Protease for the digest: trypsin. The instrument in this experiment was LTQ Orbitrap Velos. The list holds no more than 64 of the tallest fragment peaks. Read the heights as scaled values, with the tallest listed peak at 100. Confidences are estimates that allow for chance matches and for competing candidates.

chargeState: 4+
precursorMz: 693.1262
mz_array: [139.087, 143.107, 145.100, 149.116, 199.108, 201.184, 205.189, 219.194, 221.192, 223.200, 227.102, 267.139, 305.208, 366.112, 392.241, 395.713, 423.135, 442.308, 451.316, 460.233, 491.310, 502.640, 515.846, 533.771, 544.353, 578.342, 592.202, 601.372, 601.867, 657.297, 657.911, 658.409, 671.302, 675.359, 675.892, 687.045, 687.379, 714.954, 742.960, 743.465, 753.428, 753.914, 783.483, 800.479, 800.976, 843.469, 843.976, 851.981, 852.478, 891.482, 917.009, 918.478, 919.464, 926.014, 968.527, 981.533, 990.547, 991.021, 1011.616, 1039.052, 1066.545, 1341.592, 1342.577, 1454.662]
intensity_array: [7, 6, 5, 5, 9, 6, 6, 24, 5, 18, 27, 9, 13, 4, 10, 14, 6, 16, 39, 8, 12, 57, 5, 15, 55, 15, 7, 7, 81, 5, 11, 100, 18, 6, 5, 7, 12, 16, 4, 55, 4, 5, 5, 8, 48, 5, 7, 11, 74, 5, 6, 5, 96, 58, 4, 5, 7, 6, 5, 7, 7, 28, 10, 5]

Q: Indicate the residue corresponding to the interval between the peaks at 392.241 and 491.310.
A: The observed gap, 99.069, agrees with the residue mass of valine (V), 99.068.

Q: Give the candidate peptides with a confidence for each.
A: (itraq8)-SVSDPEFCDGLIDGFK(itraq8)K(itraq8) (99%)

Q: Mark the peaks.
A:
m/z 199.11: internal-PE-CO
m/z 227.10: internal-PE
m/z 366.11: internal-FCD
m/z 392.24: b1+
m/z 442.31: y2++
m/z 451.32: y1+
m/z 491.31: b2+
m/z 515.85: y3++
m/z 544.35: y4++
m/z 578.34: b3+
m/z 592.20: internal-PEFCD
m/z 601.87: y5++
m/z 658.41: y6++
m/z 675.36: b4-H2O+
m/z 714.95: y7++
m/z 743.47: y8++
m/z 800.98: y9++
m/z 843.47: y10-H2O++
m/z 843.98: y10-NH3++
m/z 852.48: y10++
m/z 917.01: y11-H2O++
m/z 919.46: b6+
m/z 926.01: y11++
m/z 981.53: y12-H2O++
m/z 990.55: y12++
m/z 1039.05: y13++
m/z 1066.55: b7+
m/z 1341.59: b10+
m/z 1454.66: b11+

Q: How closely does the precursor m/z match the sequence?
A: Theoretical m/z = 693.1279, thus error = -2.4 ppm.

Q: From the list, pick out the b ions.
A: b1, b2, b3, b6, b7, b10 and b11.